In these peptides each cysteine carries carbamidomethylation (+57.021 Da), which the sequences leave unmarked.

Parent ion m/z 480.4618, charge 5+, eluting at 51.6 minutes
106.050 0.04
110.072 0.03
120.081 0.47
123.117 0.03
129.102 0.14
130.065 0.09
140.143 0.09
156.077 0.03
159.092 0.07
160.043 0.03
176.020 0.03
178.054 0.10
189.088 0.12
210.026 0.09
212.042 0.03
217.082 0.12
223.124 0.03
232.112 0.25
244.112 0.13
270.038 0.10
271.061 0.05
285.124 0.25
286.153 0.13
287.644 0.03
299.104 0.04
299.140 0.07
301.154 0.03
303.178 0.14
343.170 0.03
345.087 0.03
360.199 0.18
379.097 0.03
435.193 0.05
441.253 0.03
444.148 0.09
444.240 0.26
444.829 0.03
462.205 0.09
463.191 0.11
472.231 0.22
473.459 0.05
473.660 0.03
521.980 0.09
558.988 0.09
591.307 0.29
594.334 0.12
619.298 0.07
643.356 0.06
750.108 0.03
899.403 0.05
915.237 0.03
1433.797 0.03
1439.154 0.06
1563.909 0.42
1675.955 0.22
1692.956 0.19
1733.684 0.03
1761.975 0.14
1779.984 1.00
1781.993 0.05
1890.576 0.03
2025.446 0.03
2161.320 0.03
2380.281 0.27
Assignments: {"y15": 1779.984, "imm F": 120.081, "y13": 1563.909, "a4": 591.307, "a3": 444.240, "b3": 472.231, "y14-17": 1675.955, "y14": 1692.956, "y15-18": 1761.975, "b2": 286.153, "int SE-28": 189.088, "int SE": 217.082, "y13^3": 521.980, "b4": 619.298, "imm W": 159.092, "y1": 106.050, "b4-18^2": 301.154}
First choice: REWFSETFQKVKEKLKIDS (0.90)
Modified residues: none; Calculated mass: 2397.2692 Da; Intensity explained: 53%; Bond coverage: 6 of 18; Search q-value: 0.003; Taxon: Homo sapiens; Precursor neutral mass: 2397.273 Da; Order not fixed by the main ion series: R1-E2, T7-D18

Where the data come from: The sample derives from Homo sapiens. Conditions of this sample: material: blood plasma; extract: acetonitrile precipitation and HLB solid-phase extraction (peptides). Digestion enzyme: none used. Instrument | Q Exactive.